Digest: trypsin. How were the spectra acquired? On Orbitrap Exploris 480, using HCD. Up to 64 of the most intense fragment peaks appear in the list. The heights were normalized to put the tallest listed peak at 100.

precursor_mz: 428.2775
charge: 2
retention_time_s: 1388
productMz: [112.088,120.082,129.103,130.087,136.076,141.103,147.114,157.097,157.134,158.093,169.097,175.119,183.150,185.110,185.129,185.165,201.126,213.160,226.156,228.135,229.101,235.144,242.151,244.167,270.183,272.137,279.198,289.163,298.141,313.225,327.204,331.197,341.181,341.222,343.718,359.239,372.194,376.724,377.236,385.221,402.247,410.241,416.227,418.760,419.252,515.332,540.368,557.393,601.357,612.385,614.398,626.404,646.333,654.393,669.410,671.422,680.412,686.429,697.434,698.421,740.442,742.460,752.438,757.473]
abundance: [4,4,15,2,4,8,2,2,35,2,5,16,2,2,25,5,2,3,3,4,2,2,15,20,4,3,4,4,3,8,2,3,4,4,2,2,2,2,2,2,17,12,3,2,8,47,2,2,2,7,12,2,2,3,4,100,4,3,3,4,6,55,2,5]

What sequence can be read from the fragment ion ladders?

Neutral mass 854.540 Da (precursor m/z 428.2775, 2+).

The y ions, taken from the C-terminus, build up from water plus a proton (19.018):
y1 175.119: +156.101 = R
y2 289.163: +114.044 = N
y3 402.247: +113.084 = L/I
y4 515.332: +113.085 = L/I
y5 614.398: +99.066 = V
y6 671.422: +57.024 = G
y7 742.460: +71.038 = A
MH+ minus the last y ion: 113.09 = L/I

The b-ion series, read from the N-terminus, with a start of 1.007 (one proton):
b2 185.129: +184.122 = a gap that fits A + L/I (order open)
b3 242.151: +57.022 = G
b4 341.222: +99.071 = V

The peptide in the match is LAGVLLNR, at 854.534 Da by calculation. The masses do not tell L from I, so that choice is not read from the ladders.

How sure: 0.99
What each peak is:
112.088  imm(R-NH3)
129.103  internal GV-CO
157.097  internal GV
157.134  a2
158.093  y1-NH3
175.119  y1
185.129  b2
185.165  internal VL-CO
213.160  internal VL
228.135  internal LN
242.151  b3
270.183  internal GVL
272.137  y2-NH3
289.163  y2
313.225  a4
341.222  b4
385.221  y3-NH3
402.247  y3
515.332  y4
614.398  y5
654.393  y6-NH3
671.422  y6
742.460  y7